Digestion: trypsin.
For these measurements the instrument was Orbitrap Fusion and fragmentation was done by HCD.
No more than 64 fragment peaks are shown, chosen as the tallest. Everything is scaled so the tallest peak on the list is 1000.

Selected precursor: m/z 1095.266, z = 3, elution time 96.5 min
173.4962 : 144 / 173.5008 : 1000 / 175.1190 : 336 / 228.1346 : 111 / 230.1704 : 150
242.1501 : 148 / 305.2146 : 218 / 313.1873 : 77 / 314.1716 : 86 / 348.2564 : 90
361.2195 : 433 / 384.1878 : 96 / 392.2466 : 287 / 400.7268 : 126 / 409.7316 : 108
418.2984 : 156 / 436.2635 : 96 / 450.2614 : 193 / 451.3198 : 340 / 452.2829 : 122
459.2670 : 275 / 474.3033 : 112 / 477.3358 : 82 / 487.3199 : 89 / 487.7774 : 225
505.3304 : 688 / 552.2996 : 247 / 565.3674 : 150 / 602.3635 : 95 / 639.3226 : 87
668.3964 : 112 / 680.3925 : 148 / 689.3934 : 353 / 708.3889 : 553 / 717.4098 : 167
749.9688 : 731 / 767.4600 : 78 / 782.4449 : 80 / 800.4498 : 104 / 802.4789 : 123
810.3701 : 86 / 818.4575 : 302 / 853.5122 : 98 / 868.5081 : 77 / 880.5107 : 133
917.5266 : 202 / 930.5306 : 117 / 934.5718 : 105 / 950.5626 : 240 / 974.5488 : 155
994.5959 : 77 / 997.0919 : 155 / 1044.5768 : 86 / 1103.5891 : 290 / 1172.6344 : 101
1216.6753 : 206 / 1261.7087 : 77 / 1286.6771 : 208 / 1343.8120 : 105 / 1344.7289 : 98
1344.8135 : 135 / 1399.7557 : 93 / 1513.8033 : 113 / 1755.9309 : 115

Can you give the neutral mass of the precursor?
Result 3282.776 Da; calc: (m/z − 1.00728) × 3.

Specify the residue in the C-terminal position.
It is arginine (R).

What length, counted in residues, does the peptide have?
It contains 27 residues.

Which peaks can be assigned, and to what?
175.12 -> y1, 228.13 -> internal-LN, 242.15 -> internal-LQ, 305.21 -> tag ion, 313.19 -> internal-LQA, 314.17 -> internal-AIE, 361.22 -> y3, 392.25 -> b1, 474.30 -> y4, 477.34 -> a2, 487.32 -> b2-H2O, 505.33 -> b2, 602.36 -> y5, 689.39 -> y6, 717.41 -> b4, 800.45 -> b5-H2O, 802.48 -> y7, 818.46 -> b5, 917.53 -> b6, 930.53 -> y8, 974.55 -> b7, 1044.58 -> y9, 1103.59 -> b8, 1172.63 -> y10, 1216.68 -> b9, 1286.68 -> y11, 1344.73 -> b10, 1399.76 -> y12, 1513.80 -> y13, 1755.93 -> y15

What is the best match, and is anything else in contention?
  (tmtpro)-SIPDTVGELQAIELNLNQNQISQISVR	0.99

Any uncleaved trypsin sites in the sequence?
No missed sites.

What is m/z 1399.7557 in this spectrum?
m/z 1399.7557 represents y12, namely the last 12 residues (LNQNQISQISVR), charge 1+.

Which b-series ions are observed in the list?
b1, b2, b4, b5, b6, b7, b8, b9 and b10.

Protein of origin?
Leucine-rich repeat-containing protein 57 (Lrrc57, Q5FVI3), residues 145 to 171.